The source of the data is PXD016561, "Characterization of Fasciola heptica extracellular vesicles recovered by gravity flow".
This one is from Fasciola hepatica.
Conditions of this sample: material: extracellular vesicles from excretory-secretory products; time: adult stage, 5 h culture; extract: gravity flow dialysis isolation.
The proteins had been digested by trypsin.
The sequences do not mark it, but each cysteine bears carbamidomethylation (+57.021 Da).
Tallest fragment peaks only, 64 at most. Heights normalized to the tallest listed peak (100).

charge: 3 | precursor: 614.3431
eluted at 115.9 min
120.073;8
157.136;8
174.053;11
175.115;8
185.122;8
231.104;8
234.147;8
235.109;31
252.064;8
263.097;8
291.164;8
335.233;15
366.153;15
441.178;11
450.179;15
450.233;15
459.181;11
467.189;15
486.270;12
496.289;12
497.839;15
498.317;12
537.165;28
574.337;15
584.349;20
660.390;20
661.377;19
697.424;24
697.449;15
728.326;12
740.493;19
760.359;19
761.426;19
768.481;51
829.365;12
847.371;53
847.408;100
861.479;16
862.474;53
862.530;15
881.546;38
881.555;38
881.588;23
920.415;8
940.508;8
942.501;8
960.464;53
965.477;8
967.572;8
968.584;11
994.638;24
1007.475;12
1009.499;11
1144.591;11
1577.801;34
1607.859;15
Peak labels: 234.147 y2 +SK | 760.359 y6 | 847.371 y7 +S | 960.464 y8 +L | 1144.591 y10 +AL | 584.349 b5 | 697.424 b6 +L | 768.481 b7 +A | 881.555 b8 +L | 994.638 b9 +L | 1607.859 b14 | 829.365 y7-H2O
Proposed sequence: KRGEILALLSFYTDSK (prob. 90%)
Formula: C84H137N21O25; Theoretical neutral mass: 1840.0094 Da; Precursor error: -1.1 ppm; Explained intensity: 30%; Source protein: Uncharacterized protein (D915_004263, A0A2H1C5M7); Species: Fasciola hepatica; Order not fixed by the main ion series: K1-I5, F11-D14, S15-K16